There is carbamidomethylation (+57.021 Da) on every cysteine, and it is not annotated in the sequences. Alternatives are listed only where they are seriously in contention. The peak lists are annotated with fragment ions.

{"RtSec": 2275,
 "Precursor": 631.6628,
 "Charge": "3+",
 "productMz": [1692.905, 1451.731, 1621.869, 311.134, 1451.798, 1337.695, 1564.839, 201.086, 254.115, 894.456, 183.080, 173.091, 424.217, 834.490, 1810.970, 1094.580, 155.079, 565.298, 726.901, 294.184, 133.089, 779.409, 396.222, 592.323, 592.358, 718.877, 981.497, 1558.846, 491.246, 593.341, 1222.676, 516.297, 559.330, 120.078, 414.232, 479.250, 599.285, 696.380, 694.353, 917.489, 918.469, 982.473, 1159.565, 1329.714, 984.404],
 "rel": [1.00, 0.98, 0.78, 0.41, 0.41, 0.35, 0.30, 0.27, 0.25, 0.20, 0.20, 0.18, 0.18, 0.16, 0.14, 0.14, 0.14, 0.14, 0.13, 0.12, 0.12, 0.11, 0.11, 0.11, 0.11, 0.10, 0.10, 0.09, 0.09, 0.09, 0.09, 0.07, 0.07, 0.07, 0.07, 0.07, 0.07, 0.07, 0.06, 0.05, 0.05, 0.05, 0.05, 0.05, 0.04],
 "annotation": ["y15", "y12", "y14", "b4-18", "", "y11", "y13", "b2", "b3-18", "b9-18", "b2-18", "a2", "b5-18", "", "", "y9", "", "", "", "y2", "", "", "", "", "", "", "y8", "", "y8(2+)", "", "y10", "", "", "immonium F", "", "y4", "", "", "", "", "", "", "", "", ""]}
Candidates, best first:
  EAAGLNDKIM[Oxidation]ELINAFK (0.99)
Modifications: oxidation on M10
Elemental formula: C83H137N21O27S
Mass error: -2.5 ppm
Intensity explained: 69%
Bond coverage: 10 of 16
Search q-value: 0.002
Species: Opisthorchis viverrini
Precursor neutral mass: 1891.967 Da
Order not shown by the fragments: E1-A2, M10-I13, N14-A15, F16-K17

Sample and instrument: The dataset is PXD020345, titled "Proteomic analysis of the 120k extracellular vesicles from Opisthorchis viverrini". Organism of origin: Opisthorchis viverrini. Experimental condition: material: 120k extracellular vesicles from adult worm excretory/secretory products; medium: RPMI 1640 with 1% glucose; fraction: gel slice 1. Digestion: trypsin. MS used: TripleTOF 6600.